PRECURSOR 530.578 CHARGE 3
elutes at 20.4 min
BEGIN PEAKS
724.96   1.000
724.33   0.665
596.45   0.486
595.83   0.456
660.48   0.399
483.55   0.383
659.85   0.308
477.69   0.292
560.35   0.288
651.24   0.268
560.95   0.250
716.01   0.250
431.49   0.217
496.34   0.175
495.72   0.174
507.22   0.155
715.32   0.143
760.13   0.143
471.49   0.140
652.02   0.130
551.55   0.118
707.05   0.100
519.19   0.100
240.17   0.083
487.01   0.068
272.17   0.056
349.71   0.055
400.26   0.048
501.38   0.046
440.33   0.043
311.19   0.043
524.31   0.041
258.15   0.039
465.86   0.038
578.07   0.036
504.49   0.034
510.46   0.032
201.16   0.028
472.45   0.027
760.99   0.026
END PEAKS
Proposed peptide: AAEQAEEYGHSLER
Reliability: 99%
Modified residues: none
Elemental formula: C66H100N20O26
Cleavages seen: 8 of 13
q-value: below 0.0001
Protein: Endoribonuclease YbeY (ybeY, A0AAC9W4X2)
Protein's organism: Eubacterium limosum
Order not fixed by the main ion series: G9-R14
Explained peaks:
y12 2+ 724.33
y10 2+ 595.83
y12 3+ 483.55
y11 2+ 659.85
y9 2+ 560.35
y7 2+ 431.49
y8 2+ 495.72
y13 3+ 507.22
y12-H2O 2+ 715.32
y13 2+ 760.13
b3 272.17
y6 2+ 349.71
y11 3+ 440.33

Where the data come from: organism=Eubacterium limosum. Sample conditions: strain: ATCC 8486; material: cells; medium: defined medium with 50 mM proline betaine; treatment: growth substrate proline betaine. The proteins had been digested by trypsin. Acquisition was done on Orbitrap Fusion. MS2 resolution: low (0.5 m/z tolerance).